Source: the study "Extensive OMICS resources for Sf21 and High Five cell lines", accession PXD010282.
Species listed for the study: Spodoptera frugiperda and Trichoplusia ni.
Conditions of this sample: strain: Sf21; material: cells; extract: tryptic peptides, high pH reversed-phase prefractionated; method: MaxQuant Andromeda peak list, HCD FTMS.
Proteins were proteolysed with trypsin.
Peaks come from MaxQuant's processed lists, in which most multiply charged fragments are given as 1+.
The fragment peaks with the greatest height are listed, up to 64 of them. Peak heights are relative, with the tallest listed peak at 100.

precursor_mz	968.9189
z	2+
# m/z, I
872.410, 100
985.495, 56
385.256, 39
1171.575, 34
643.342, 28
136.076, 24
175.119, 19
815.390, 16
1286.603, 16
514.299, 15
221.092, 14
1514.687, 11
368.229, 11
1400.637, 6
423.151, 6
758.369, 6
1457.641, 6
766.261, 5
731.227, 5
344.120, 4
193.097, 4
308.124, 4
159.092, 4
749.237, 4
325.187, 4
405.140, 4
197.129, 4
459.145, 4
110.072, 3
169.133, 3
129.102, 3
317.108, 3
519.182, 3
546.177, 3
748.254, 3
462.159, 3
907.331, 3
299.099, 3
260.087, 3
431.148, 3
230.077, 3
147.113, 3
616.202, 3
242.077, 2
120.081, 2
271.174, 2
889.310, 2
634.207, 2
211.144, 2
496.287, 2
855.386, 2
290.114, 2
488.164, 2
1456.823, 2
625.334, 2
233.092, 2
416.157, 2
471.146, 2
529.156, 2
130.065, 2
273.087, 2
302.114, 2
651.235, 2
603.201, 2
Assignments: 136.076 -> Y immonium | 159.092 -> W immonium | 175.119 -> y(1) | 193.097 -> a(2) | 211.144 -> internal PL | 221.092 -> b(2) | 230.077 -> internal ND | 242.077 -> internal GSD-H2O | 260.087 -> internal GSD | 271.174 -> y(2)-NH3 | 290.114 -> b(3)-H2O | 302.114 -> internal DW | 308.124 -> b(3) | 317.108 -> internal GSDG | 344.120 -> internal DGGN | 368.229 -> y(3)-NH3 | 385.256 -> y(3) | 405.140 -> b(4)-H2O | 416.157 -> internal NDW | 423.151 -> b(4) | 462.159 -> b(5)-H2O | 496.287 -> y(4)-H2O | 514.299 -> y(4) | 519.182 -> b(6)-H2O | 625.334 -> y(5)-H2O | 634.207 -> b(7)-NH3 | 643.342 -> y(5) | 651.235 -> b(7) | 748.254 -> b(8)-H2O | 749.237 -> b(8)-NH3 | 758.369 -> y(6) | 766.261 -> b(8) | 815.390 -> y(7) | 855.386 -> y(8)-NH3 | 872.410 -> y(8) | 985.495 -> y(9) | 1171.575 -> y(10) | 1286.603 -> y(11) | 1400.637 -> y(12) | 1514.687 -> y(14)
Top candidate: YGSDGGNDWLGGDEEPLR
Estimated confidence: 0.99
PTMs: none | Molecular formula: C82H117N23O32 | Calculated monoisotopic mass: 1935.8235 Da | Mass error: -0.1 ppm | Explained intensity: 87% | Bonds covered: 14 of 17 | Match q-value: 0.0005 | Observed mass: 1935.823 Da | Order not fixed by the main ion series: Y1-G2, P16-L17